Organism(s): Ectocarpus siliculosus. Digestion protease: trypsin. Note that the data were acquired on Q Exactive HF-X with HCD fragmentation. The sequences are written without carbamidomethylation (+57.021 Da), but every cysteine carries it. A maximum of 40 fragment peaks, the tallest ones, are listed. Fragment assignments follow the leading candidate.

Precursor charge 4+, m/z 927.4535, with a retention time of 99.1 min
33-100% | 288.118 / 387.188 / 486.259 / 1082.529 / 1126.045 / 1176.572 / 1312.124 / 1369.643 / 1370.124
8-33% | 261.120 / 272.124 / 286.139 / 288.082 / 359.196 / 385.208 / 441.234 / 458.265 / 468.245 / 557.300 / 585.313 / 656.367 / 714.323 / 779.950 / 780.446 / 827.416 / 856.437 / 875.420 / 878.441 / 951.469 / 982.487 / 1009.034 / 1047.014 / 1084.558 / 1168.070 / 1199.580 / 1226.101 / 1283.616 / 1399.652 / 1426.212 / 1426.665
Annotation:
- 286.139: y(4)²⁺
- 714.323: y(5) +E[Methyl]
- 827.416: y(6) +L
- 1199.580: y(10)
- 1399.652: y(12) +AE
- 875.420: y(15)²⁺ +VNH
- 982.487: y(17)²⁺ +LT
- 1047.014: y(18)²⁺ +E
- 1082.529: y(19)²⁺ +A
- 1126.045: y(20)²⁺ +S
- 1176.572: y(21)²⁺ +T
- 1226.101: y(22)²⁺ +V
- 1283.616: y(23)²⁺ +D
- 1369.643: y(25)²⁺ +DG
- 288.118: b(3) +TGE
- 387.188: b(4) +V
- 486.259: b(5) +V
- 585.313: b(6) +V
- 656.367: b(7) +A
- 856.437: b(9) +AE
- 1084.558: b(11) +LD
- 1312.124: b(26)²⁺
- 1168.070: y(21)-NH3²⁺
- 468.245: b(5)-H2O
- 458.265: a(5)
- 272.124: internal AAE
- 288.082: internal DGD
- 385.208: internal GEVV
Proposed peptides:
  TGEVVVAAELDGDVTSAELTVNHAEDSAVLE[Methyl]VCHR (prob. 75%)
  TGEVVVAAELDGDVTSAELTVNHAEDSAVLEVCHR[Methyl] (prob. 10%)
  other (prob. 15%)
Source protein: Adhesin domain-containing protein (Esi_0024_0144, D8LJ91)
Protein's organism: Ectocarpus siliculosus
Observed mass: 3705.785 Da